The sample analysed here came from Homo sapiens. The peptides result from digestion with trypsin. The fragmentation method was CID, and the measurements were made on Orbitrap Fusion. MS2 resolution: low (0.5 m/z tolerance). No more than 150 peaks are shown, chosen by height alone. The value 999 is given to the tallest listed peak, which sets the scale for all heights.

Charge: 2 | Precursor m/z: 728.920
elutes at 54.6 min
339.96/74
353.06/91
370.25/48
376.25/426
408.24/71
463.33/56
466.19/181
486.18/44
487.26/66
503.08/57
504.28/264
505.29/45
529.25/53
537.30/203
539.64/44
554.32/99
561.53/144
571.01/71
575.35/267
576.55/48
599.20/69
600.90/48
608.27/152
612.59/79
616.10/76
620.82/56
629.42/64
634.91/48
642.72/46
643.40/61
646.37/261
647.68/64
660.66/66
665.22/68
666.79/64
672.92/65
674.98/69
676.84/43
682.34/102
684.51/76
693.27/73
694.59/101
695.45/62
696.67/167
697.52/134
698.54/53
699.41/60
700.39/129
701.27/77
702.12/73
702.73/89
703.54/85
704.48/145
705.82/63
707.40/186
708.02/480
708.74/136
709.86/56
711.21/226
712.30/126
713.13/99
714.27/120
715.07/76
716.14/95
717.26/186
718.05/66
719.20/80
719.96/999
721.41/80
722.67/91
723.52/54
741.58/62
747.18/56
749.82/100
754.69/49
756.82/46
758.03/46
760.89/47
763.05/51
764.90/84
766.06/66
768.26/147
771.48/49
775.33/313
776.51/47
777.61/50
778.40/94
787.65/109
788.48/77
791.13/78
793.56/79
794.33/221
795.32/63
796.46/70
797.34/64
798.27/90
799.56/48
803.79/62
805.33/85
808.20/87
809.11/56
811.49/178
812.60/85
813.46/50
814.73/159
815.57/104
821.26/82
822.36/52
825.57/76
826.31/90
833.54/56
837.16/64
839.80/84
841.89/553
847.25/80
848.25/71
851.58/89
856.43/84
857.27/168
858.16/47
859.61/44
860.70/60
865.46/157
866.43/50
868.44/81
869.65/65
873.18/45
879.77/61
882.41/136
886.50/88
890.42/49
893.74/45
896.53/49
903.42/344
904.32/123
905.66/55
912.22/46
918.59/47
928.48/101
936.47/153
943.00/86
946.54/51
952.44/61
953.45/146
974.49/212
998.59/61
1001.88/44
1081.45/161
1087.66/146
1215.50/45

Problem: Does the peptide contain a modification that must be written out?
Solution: Yes. What should be reported: a TMT 6/10/11-plex tag on K11.

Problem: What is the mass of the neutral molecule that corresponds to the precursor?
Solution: 1455.825 Da = 2 × (m/z − 1.00728).

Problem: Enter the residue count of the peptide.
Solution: The peptide is 11 residues long.

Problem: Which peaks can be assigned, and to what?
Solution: b(3)-NH3 = 353.06; b(3) = 370.25; y(1) = 376.25; b(4)-NH3 = 466.19; y(2)-NH3 = 487.26; y(2) = 504.28; y(2) isotope = 505.29; b(5)-NH3 = 537.30; b(5) = 554.32; y(3) = 575.35; y(3) isotope = 576.55; y(9)++ = 608.27; y(4) = 646.37; b(6) = 682.34; precursor-H2O++ = 719.96; y(5) = 775.33; y(5) isotope = 776.51; b(7)-NH3 = 794.33; b(7)-NH3 isotope = 795.32; b(7) = 811.49; b(7) isotope = 812.60; b(8) = 882.41; y(6) = 903.42; y(6) isotope = 904.32; b(9)-NH3 = 936.47; b(9) = 953.45; y(7) = 974.49; b(10) = 1081.45; y(8) = 1087.66

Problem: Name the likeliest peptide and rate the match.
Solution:
1. QLQLAQEAAQK(tmt) [99%]

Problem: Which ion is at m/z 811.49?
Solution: m/z 811.49 = b(7); the first 7 residues (QLQLAQE), charge 1+.